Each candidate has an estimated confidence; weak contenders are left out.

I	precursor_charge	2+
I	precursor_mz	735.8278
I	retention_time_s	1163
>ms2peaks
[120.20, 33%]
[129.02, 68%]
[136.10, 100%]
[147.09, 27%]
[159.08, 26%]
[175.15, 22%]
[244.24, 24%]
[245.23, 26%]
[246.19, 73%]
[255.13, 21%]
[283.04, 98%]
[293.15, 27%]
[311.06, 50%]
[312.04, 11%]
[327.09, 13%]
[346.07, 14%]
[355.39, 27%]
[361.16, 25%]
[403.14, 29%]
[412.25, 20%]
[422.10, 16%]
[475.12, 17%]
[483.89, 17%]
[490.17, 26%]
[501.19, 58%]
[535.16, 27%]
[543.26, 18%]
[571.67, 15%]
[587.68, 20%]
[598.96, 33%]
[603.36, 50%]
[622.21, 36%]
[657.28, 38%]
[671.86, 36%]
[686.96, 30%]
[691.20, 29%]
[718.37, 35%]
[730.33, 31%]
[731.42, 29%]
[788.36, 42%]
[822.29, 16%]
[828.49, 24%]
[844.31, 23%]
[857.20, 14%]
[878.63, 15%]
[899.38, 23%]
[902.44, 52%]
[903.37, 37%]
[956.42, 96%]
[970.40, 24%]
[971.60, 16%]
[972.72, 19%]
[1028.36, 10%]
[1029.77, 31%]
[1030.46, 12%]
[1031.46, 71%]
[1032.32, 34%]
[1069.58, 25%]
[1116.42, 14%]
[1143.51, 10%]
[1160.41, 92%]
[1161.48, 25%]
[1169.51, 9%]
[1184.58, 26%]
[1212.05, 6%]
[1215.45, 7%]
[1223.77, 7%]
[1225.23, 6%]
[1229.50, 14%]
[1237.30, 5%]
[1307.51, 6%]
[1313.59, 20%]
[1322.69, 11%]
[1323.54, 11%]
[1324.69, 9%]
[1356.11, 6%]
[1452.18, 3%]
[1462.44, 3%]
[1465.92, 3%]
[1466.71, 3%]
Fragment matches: 136.10 is Y immonium; 175.15 is y1; 246.19 is y2; 283.04 is a2; 293.15 is b2-H2O; 311.06 is b2; 361.16 is y3; 412.25 is a3; 422.10 is b3-H2O; 490.17 is y4; 603.36 is y5; 788.36 is y7; 902.44 is y8; 903.37 is y8 13C; 1031.46 is y9; 1032.32 is y9 13C; 1143.51 is y10-NH3; 1160.41 is y10; 1161.48 is y10 13C; 1323.54 is y11; 1324.69 is y11 13C
Ranking:
#1 FYEENGQIEDAR, probability 99%
Modifications: none
Precursor mass error: -0.8 ppm
Share of listed intensity explained: 41%
Cleavages seen: 10 of 11
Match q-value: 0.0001
From protein: Pre-mRNA-splicing factor SYF1 (xab2.L, A0JPH9)
Residues: 395-406
Precursor neutral mass: 1469.641 Da

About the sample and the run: Sample: Xenopus laevis. The study asks why the histone variant H3.3, and in particular its serine 31, is required for Xenopus gastrulation. Biotinylated H3.3 N-terminal tail peptides (wild type, S31A, phospho-mimic S31D) were used as baits in pull-downs from interphase or mitotic Xenopus egg extracts to identify proteins attracted or repelled by the S31 change. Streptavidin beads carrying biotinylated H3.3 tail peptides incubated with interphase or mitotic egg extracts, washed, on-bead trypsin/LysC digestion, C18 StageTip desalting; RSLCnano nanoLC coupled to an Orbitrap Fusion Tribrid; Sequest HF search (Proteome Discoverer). Protease for the digest: trypsin. Note that fragmentation was by HCD. Expect fragment mass errors of up to 0.5 m/z.